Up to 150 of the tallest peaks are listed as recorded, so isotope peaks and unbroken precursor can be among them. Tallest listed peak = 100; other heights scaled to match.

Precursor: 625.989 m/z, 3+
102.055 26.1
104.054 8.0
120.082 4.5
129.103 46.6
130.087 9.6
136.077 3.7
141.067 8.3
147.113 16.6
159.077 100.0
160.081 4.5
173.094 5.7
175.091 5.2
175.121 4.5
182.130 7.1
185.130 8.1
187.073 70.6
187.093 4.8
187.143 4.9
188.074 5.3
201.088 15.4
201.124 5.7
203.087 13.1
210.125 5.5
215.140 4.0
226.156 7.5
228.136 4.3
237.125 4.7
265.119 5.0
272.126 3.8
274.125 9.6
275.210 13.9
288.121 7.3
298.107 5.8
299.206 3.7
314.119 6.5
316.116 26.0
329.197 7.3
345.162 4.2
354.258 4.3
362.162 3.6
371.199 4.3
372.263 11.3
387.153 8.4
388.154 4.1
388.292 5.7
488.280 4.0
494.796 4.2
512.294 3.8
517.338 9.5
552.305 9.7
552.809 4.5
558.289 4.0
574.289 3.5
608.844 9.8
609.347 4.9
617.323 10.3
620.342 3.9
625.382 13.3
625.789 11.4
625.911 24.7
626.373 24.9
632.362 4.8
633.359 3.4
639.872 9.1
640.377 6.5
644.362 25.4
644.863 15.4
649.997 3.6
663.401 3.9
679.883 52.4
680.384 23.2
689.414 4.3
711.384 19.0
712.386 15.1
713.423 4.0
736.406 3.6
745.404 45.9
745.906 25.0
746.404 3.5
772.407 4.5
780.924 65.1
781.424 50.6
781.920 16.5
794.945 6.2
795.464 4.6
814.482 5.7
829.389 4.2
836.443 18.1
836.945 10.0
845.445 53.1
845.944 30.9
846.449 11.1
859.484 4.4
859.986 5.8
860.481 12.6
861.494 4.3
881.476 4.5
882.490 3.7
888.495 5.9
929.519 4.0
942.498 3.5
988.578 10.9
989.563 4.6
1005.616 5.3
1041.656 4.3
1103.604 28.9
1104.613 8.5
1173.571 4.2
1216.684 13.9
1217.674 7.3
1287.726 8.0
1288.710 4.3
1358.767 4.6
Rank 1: DAEAMAAIDKDLDELKK
ID confidence: 99%
Modified residues: none
Calculated monoisotopic mass: 1874.9295 Da
Intensity explained: 73%
Cleavages seen: 14 of 16
Neutral mass: 1874.945 Da
Fragment assignments: 159.077 is a2, 187.073 is b2, 780.924 is y14(2+), 845.445 is y15(2+), 679.883 is y12(2+), 781.424 is y14(2+) 13C, 129.103 is y1-18, 745.404 is y13(2+), 845.944 is y15(2+) 13C, 1103.604 is y9, 102.055 is immonium E, 316.116 is b3, 644.362 is y11(2+), 745.906 is y13(2+) 13C, 680.384 is y12(2+) 13C, 836.443 is y15-18(2+), 147.113 is y1, 781.920 is y14(2+) 13C2, 644.863 is y11(2+) 13C, 201.088 is int(AE), 275.210 is y2, 1216.684 is y10, 203.087 is int(AM), 860.481 is y7, 846.449 is y15(2+) 13C2, 988.578 is y8, 836.945 is y15-18(2+) 13C, 608.844 is y10(2+), 552.305 is y9(2+), 130.087 is y1-17, 274.125 is int(AMA), 517.338 is y4, 1104.613 is y9 13C, 387.153 is b4, 185.130 is int(AI), 1287.726 is y11, 104.054 is immonium M, 288.121 is a3, 298.107 is b3-18, 388.292 is y3, 173.094 is int(AE-28), 188.074 is b2 13C, 175.091 is int(AM-28), 609.347 is y10(2+) 13C, 632.362 is y5, 1358.767 is y12, 552.809 is y9(2+) 13C, 160.081 is a2 13C, 772.407 is y14-17(2+), 345.162 is int(AMAA), 494.796 is y8(2+), 388.154 is b4 13C, 272.126 is int(AEA), 736.406 is y13-18(2+), 746.404 is y13(2+) 13C2, 633.359 is y5 13C

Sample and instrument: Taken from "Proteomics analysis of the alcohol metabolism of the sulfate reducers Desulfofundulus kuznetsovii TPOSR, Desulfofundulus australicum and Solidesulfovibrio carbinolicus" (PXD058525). The sample: material: cells; genotype: wild type; treatment: electron donor: ethanol; dose: 20 mM; medium: sulfate basal medium with cobalt and vitamin B12; time: mid-exponential phase. Cleaved with trypsin. Acquisition details: instrument Orbitrap Exploris 480, fragmentation HCD.